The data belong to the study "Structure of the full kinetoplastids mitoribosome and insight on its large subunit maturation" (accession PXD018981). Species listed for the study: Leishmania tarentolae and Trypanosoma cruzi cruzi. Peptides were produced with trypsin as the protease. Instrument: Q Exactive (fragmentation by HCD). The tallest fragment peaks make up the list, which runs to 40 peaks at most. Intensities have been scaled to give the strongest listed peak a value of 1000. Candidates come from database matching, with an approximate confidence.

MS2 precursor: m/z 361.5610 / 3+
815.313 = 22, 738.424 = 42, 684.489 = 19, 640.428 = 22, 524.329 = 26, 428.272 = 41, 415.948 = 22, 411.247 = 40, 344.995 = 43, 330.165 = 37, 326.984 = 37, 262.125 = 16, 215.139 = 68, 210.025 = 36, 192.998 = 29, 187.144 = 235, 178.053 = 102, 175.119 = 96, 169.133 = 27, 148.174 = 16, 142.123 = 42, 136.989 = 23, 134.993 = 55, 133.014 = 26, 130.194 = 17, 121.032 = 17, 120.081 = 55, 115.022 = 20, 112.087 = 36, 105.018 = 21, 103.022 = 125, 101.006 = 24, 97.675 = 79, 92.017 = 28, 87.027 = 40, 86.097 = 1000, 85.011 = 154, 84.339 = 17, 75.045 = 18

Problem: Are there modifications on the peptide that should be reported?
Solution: No, none.

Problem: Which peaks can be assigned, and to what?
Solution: y1 +R at 175.119, y3 +PR at 428.272, y5 +VL at 640.428, b2 +IT at 215.139, y3-NH3 at 411.247, y4-NH3 at 524.329, y6-NH3 at 738.424, a2 at 187.144, internal TLD at 330.165, imm. L/I at 86.097, imm. R-NH3 at 112.087

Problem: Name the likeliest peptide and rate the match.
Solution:
* ITLDVLPRR (98%)

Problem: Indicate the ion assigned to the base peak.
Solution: You are looking at imm. L/I at m/z 86.097, which corresponds to the immonium ion of leucine or isoleucine.

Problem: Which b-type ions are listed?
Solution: b2.